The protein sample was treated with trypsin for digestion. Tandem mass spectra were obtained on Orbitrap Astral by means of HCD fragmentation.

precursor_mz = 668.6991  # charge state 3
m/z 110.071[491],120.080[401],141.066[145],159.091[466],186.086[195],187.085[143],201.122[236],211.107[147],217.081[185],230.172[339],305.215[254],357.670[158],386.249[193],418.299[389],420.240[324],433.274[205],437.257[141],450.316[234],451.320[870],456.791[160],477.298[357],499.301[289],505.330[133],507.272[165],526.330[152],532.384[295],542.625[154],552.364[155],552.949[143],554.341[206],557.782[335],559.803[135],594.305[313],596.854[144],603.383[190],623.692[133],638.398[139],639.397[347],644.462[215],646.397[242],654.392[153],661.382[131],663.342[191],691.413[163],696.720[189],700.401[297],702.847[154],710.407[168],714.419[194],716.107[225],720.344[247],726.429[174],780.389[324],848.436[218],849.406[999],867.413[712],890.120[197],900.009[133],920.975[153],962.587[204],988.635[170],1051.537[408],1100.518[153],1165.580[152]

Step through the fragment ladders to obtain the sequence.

The precursor sits at m/z 668.6991 with charge 3+, so the neutral mass is 2003.075 Da.

y series, C-terminal residue first, counted from water plus a proton (19.018):
y1 451.320: +432.302 = K(+304.21)
y2 552.364: +101.044 = T
y3 639.397: +87.033 = S
y4 726.429: +87.032 = S
Gap from the last y ion to MH+: 1277.65 = a gap (residues unknown)

b ladder, read from the N-terminal end, beginning with a proton (1.007):
b2 507.272: +506.265 = perhaps D + S, after taking off the terminal +304.21 (order unknown)
b3 594.305: +87.033 = S
b4 780.389: +186.084 = W
b5 867.413: +87.024 = S
b7 1051.537: +184.124 = perhaps A + L/I (order unknown)
b8 1165.580: +114.043 = N

Across the two ladders, b 1165.580 to the complement of y 726.429: 113.08 = L/I

What the steps support is {506.265}SWS{184.124}NLSSTK(tmtpro); they leave the rest open. I and L are not distinguished.

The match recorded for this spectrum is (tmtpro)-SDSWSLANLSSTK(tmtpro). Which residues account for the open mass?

(tmtpro)-SD accounts for the 506.265 gap (calc. 506.266).
LA accounts for the 184.124 gap (calc. 184.121).
Calculated mass 2003.082 Da; observed 2003.075 Da.

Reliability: very high
Fragment matches:
mz,ion
451.32,y1
552.36,y2
639.40,y3
726.43,y4
507.27,b2
594.31,b3
780.39,b4
867.41,b5
1051.54,b7
1165.58,b8
849.41,b5-H2O
159.09,imm(W)
305.22,whole tag